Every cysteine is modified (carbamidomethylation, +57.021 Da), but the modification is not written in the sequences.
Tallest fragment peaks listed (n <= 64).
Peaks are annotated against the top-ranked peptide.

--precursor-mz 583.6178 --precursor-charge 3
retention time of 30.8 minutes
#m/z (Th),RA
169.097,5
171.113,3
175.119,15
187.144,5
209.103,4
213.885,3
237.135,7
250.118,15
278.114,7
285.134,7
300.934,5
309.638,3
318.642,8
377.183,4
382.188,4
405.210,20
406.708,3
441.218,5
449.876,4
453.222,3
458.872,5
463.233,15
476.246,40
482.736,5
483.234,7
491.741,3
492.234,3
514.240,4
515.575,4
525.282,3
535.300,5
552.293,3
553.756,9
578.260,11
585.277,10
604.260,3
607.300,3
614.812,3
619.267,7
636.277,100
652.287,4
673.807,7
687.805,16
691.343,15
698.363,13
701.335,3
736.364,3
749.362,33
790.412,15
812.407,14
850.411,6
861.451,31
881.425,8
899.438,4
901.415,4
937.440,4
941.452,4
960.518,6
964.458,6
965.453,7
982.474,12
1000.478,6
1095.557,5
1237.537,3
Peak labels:
175.119	y(1) +R
405.210	y(3) +TE
476.246	y(4) +A
636.277	y(5) +C
318.642	y(5) 2+
749.362	y(6) +L
850.411	y(7) +T
937.440	y(8) +S
736.364	y(13) 2+
278.114	b(2) +NY
377.183	b(3) +V
514.240	b(4) +H
585.277	b(5) +A
698.363	b(6) +L
812.407	b(7) +N
406.708	b(7) 2+
899.438	b(8) +S
1000.478	b(9) +T
309.638	y(5)-H2O 2+
881.425	b(8)-H2O
441.218	b(8)-H2O 2+
982.474	b(9)-H2O
491.741	b(9)-H2O 2+
492.234	b(9)-NH3 2+
1095.557	b(10)-H2O
250.118	a(2)
209.103	internal HA
237.135	internal VH
Leading candidate: NYVHALNSTLCATER
Conf.: 99%
Modified residues: only the fixed ones | Calculated monoisotopic mass: 1747.8312 Da | Precursor mass error: +0.2 ppm | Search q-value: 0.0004
Further peaks fit a co-eluting peptide: APFHVSSAHGDMHVAVIDCGVK, charge 4, m/z 584.28; its peaks: b(2) 169.097, b(4) 453.222, y(4) 463.233, b(5) 552.293, y(5) 578.260, y(6) 691.343, y(7) 790.412, y(8) 861.451, y(9) 960.518, b(12) 1237.537

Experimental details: Recorded for this sample: organism: Botrytis cinerea; strain: B05.10; material: mycelium; genotype: wild type; medium: YEPD; extract: anti-lactyllysine enriched tryptic peptides. The digest was prepared with trypsin. Peptides were fragmented with HCD and the spectra were recorded on Q Exactive HF.